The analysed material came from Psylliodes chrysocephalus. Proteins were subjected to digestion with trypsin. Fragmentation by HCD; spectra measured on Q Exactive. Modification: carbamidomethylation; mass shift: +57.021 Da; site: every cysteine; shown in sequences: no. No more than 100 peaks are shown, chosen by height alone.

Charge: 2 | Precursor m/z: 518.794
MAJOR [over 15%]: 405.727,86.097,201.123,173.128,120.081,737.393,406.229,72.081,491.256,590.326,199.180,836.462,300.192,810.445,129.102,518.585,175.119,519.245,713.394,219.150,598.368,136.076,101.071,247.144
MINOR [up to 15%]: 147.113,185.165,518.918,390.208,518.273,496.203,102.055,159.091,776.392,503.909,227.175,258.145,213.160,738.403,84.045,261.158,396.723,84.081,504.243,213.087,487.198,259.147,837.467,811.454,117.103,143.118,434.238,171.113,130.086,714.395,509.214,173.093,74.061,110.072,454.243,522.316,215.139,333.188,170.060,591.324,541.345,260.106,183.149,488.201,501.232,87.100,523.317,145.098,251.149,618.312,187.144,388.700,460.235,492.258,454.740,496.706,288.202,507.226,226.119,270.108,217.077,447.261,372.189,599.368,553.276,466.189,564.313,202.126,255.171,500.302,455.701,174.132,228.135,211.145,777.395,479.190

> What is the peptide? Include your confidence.
SIVFVTGASR
Certainty: confident, 99%
Also possible: none

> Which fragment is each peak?
mz,ion
72.081,immonium V
74.061,immonium T
86.097,immonium L/I
87.100,immonium L/I M+1
120.081,immonium F
173.128,a2
174.132,a2 M+1
175.119,y1
185.165,int IV-CO
201.123,b2
202.126,b2 M+1
213.160,int IV
219.150,int VF-CO
247.144,int VF
258.145,int VTG
300.192,b3
333.188,y3
390.208,y4
447.261,b4
491.256,y5
492.258,y5 M+1
590.326,y6
591.324,y6 M+1
737.393,y7
738.403,y7 M+1
836.462,y8
837.467,y8 M+1

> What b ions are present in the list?
b2, b3 and b4.

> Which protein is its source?
Sepiapterin reductase (PSYICH_LOCUS8808, A0A9P0D1P7), residues 10 to 19.